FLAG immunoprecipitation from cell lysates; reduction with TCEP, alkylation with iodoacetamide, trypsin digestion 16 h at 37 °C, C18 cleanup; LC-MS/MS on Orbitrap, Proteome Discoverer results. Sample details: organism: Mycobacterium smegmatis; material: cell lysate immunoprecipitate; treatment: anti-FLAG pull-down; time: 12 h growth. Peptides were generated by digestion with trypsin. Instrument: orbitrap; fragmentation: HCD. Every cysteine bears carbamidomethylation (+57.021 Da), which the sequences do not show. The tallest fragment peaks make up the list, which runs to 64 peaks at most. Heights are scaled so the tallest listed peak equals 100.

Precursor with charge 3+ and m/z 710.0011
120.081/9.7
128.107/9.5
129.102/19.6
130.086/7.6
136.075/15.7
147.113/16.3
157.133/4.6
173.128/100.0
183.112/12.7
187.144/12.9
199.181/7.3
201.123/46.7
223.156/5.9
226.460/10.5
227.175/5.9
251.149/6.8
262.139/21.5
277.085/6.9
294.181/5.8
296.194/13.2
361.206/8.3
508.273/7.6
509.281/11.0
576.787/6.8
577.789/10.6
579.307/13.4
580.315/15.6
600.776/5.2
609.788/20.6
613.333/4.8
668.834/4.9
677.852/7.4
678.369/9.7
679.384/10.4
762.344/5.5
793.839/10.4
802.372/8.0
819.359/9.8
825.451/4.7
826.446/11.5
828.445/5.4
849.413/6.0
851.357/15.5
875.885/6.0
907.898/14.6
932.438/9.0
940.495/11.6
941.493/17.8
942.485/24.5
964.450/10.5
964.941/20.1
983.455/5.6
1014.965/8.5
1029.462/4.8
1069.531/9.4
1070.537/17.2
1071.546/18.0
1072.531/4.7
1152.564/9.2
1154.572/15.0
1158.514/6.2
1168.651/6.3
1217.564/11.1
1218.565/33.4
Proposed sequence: VTLLDGAYHEVDSSEM[Oxidation]AFK
Match probability: 99%
Share of listed intensity explained: 40%
Bond coverage: 9 of 18
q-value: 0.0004
Peak assignments:
mz,ion
147.113,y1
294.181,y2
183.112,y3++
1029.462,y9
793.839,y14++
851.357,y15++
907.898,y16++
964.450,y17++
1014.965,y18++
201.123,b2
129.102,y1-H2O
130.086,y1-NH3
819.359,y15-CH4SO++
932.438,y17-CH4SO++
296.194,b3-H2O
173.128,a2
120.081,immonium F
136.075,immonium Y